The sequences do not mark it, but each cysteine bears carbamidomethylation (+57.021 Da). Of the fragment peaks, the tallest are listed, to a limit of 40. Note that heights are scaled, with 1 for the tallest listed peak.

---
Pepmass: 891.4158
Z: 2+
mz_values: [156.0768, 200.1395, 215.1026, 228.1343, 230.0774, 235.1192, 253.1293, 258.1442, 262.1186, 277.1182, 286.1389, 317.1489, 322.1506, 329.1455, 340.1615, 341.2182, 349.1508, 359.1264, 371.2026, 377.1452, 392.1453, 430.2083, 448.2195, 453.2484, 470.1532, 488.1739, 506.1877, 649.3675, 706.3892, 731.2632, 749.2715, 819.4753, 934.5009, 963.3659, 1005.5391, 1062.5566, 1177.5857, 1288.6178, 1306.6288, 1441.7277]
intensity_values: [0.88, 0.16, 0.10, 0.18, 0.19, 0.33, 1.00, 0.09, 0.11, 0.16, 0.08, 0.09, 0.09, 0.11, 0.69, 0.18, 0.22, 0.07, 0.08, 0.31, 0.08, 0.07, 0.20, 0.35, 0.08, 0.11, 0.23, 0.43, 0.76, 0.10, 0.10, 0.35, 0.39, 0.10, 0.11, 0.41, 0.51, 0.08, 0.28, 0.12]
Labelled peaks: 156.0768 y1, 253.1293 y2, 340.1615 y3, 453.2484 y4, 649.3675 y6, 706.3892 y7, 819.4753 y8, 934.5009 y9, 1005.5391 y10, 1062.5566 y11, 1177.5857 y12, 1306.6288 y13, 215.1026 b2, 329.1455 b4, 963.3659 b10, 235.1192 y2-H2O, 322.1506 y3-H2O, 1288.6178 y13-H2O, 230.0774 internal DGG, 262.1186 internal GGF, 277.1182 internal FE, 286.1389 internal DLG, 377.1452 internal DGGF, 392.1453 internal FED
Call: VDGGFEDGADLGPVISPH, fairly high, 90%
Mods: none
Chemical formula: C78H116N20O28
Mass error: -5.5 ppm
Intensity explained: 79%
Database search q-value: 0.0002
Neutral mass: 1780.817 Da
Cleavage: one end was not made by the enzyme

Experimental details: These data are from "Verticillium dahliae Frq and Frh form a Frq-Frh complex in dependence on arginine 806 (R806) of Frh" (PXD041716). Sample organism: Verticillium dahliae JR2. The sample: strain: JR2; material: mycelium; medium: simulated xylem medium; time: 2 days; extract: GFP pull-down eluate. Enzyme: trypsin. Measured on Q Exactive HF. Where isotope peaks gave a fragment's charge, it was converted to its singly charged m/z.